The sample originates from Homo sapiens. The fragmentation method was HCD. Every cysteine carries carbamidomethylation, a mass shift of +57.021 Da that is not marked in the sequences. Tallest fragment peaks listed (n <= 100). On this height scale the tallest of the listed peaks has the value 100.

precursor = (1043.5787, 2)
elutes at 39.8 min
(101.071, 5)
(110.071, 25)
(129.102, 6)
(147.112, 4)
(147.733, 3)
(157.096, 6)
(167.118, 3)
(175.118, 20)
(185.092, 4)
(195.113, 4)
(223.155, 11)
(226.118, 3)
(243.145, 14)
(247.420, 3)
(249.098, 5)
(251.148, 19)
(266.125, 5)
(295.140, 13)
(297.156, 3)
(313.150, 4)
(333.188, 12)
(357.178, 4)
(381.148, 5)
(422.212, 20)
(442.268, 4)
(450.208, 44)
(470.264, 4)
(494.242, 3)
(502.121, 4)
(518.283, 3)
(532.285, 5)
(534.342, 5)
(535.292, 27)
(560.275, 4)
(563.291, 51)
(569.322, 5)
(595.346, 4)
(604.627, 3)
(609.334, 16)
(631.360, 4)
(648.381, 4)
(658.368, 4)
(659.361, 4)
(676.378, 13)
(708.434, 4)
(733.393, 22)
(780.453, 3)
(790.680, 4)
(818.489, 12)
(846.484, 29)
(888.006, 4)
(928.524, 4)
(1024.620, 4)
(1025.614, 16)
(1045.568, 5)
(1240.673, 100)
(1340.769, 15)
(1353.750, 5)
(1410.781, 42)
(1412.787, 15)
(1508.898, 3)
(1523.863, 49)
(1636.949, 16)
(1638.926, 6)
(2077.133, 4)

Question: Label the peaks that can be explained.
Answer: 175.118: y1 | 333.188: y3 | 609.334: y5 | 1240.673: y11 | 1353.750: y12 | 1410.781: y13 | 1523.863: y14 | 1636.949: y15 | 185.092: b2 | 313.150: b3 | 450.208: b4 | 563.291: b5 | 676.378: b6 | 733.393: b7 | 846.484: b8 | 295.140: b3-18 | 658.368: b6-18 | 157.096: a2 | 422.212: a4 | 648.381: a6 | 818.489: a8 | 223.155: int(HI-28) | 226.118: int(PQ) | 251.148: int(HI) | 266.125: int(QH) | 101.071: Imm-Q | 110.071: Imm-H

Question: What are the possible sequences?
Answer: SPQHILGLPVGQHIYLSAR
Assignment confidence: 98%

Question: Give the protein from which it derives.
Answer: NADH-cytochrome b5 reductase 3 (CYB5R3, P00387), residues 66 to 84.

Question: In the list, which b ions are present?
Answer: b2, b3, b4, b5, b6, b7 and b8.